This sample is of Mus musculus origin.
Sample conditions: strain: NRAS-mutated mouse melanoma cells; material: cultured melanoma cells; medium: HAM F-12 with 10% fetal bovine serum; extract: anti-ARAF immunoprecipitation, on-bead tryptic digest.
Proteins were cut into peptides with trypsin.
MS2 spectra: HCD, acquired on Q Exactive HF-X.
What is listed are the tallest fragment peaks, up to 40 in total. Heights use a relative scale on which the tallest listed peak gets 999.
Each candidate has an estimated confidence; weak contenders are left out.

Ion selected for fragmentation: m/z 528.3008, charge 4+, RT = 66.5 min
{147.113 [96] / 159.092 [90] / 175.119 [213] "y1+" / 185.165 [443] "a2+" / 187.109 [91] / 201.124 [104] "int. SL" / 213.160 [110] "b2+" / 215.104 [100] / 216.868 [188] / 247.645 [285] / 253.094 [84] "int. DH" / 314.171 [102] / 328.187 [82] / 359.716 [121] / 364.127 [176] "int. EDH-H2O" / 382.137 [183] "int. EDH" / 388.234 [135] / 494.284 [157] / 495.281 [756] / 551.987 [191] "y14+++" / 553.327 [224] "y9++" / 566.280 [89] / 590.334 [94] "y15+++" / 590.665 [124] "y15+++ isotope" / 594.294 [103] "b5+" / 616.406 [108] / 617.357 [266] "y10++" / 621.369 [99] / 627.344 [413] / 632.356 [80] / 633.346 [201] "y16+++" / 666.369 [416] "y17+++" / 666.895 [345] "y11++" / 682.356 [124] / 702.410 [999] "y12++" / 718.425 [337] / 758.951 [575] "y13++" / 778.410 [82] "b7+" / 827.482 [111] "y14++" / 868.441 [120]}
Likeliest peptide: LVEDHLAVQSLIRAYQVR - 99%
Monoisotopic mass: 2109.1695 Da
Precursor mass error: +2.2 ppm
Explained intensity: 59%
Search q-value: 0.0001
Neutral mass: 2109.174 Da